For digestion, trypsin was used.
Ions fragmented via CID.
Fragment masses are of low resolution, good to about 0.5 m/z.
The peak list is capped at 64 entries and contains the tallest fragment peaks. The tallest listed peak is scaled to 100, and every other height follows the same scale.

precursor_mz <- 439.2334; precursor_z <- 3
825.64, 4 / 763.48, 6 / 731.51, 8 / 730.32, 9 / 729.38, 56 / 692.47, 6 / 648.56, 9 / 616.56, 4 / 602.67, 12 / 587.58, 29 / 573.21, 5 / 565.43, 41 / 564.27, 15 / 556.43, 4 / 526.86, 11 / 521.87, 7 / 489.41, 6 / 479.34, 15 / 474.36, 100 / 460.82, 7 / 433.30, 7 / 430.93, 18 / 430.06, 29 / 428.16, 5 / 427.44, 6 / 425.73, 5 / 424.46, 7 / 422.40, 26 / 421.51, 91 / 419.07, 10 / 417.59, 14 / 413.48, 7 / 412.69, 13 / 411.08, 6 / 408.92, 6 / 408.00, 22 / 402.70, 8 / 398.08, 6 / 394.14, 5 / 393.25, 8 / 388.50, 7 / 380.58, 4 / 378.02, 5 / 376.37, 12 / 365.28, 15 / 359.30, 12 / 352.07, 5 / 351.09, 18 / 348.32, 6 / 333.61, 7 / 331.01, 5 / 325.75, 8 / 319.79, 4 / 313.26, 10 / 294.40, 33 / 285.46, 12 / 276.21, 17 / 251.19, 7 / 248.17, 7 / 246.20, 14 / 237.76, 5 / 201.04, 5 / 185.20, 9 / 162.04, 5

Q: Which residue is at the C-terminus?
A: Arginine (R).

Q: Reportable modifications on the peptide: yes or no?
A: No, none to report.

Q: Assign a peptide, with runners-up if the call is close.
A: DADKGEIIDIAR
Confidence: 99%
Next best: n/a

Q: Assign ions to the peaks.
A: 246.20 (y2) | 294.40 (y5^2) | 351.09 (y6^2) | 359.30 (y3) | 365.28 (b7^2) | 421.51 (b8^2) | 474.36 (y4) | 479.34 (b9^2) | 526.86 (b10-18^2) | 565.43 (y10^2) | 729.38 (b7) | 730.32 (b7 isotope)